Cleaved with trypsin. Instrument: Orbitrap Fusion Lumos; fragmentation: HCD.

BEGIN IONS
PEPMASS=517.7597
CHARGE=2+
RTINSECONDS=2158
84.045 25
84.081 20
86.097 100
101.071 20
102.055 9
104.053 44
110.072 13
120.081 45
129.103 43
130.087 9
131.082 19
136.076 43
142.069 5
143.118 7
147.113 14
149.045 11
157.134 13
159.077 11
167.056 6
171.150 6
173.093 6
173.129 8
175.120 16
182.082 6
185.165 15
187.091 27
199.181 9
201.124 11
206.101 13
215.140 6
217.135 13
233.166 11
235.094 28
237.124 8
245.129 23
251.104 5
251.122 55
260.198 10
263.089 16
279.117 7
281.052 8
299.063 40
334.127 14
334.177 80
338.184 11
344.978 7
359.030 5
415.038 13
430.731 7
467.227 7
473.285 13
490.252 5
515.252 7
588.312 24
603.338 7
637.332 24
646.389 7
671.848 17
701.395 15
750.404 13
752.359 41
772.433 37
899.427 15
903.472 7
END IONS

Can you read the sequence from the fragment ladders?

For the precursor at m/z 517.7597 in charge state 2+, the neutral mass is 1033.505 Da.

The y ions, taken from the C-terminus, build up from water plus a proton (19.018):
y1 175.120: +156.102 = R
y ion 473.285: +298.165 = a gap, left open
y ion 588.312: +115.027 = D
y ion 701.395: +113.083 = L/I
y ion 772.433: +71.038 = A
y ion 903.472: +131.039 = M
Last y ion to whole peptide (MH+): 131.04 = M

The b series goes from the N-terminus, and its starting value is a proton (1.007):
b2 263.089: +262.082 = a gap, perhaps D + F, or D + M(+15.99), or M + M
b3 334.127: +71.038 = A

Sequence with mass gaps: MMALD<298.165>R. Each L may be isoleucine.

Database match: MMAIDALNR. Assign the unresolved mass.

The gap of 298.165 is ALN, calculated 298.164.
Whole peptide: calculated 1033.505 Da, measured 1033.505.

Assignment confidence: 0.99
Labelled peaks: y1+ at 175.120, y4+ at 473.285, y5+ at 588.312, y6+ at 701.395, y7+ at 772.433, y8+ at 903.472, b2+ at 263.089, b3+ at 334.127, a2+ at 235.094, Imm-L/I at 86.097, Imm-M at 104.053